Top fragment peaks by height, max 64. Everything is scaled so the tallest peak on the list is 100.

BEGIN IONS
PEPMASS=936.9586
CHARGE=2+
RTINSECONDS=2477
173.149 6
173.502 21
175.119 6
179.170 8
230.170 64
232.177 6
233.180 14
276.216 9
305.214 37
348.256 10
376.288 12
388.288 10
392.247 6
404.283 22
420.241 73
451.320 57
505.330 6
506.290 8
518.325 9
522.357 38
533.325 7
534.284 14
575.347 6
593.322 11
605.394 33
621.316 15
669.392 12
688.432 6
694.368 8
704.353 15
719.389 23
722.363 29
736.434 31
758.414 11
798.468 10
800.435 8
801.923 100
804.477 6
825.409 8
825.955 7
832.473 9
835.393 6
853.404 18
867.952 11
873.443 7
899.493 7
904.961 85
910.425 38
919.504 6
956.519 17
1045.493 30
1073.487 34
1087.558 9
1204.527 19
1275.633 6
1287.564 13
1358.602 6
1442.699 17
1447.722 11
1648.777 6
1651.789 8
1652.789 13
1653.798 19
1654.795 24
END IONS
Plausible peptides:
* [TMTpro]-DNSTMGYMM[Oxidation]AK[TMTpro] (prob. 99%)
Theoretical neutral mass: 1871.9077 Da
Cleavages seen: 10 of 10
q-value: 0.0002
Precursor neutral mass: 1871.903 Da
Residues the ladder does not order: none
Annotated peaks: [(904.961, "precursor-CH4SO^2"), (420.241, "b1"), (451.320, "y1"), (522.357, "y2"), (910.425, "b6"), (305.214, "cleaved tag"), (1073.487, "b7"), (605.394, "y3-CH4SO"), (736.434, "y4-CH4SO"), (1045.493, "a7"), (722.363, "b4"), (1204.527, "b8"), (853.404, "b5"), (956.519, "y6-CH4SO"), (704.353, "b4-H2O"), (621.316, "b3"), (534.284, "b2"), (1287.564, "b9-CH4SO"), (669.392, "y3"), (593.322, "a3"), (1087.558, "y7-CH4SO"), (825.409, "a5"), (506.290, "a2"), (800.435, "y4"), (694.368, "a4"), (899.493, "y5-CH4SO"), (392.247, "a1"), (835.393, "b5-H2O"), (505.330, "y2-NH3"), (1275.633, "y9-CH4SO"), (1358.602, "b10-CH4SO")]

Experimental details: Biological source: Rattus norvegicus. Conditions of this sample: material: whole brain. Proteins were proteolysed with trypsin. Peptides were fragmented with HCD and the spectra were recorded on Orbitrap Fusion.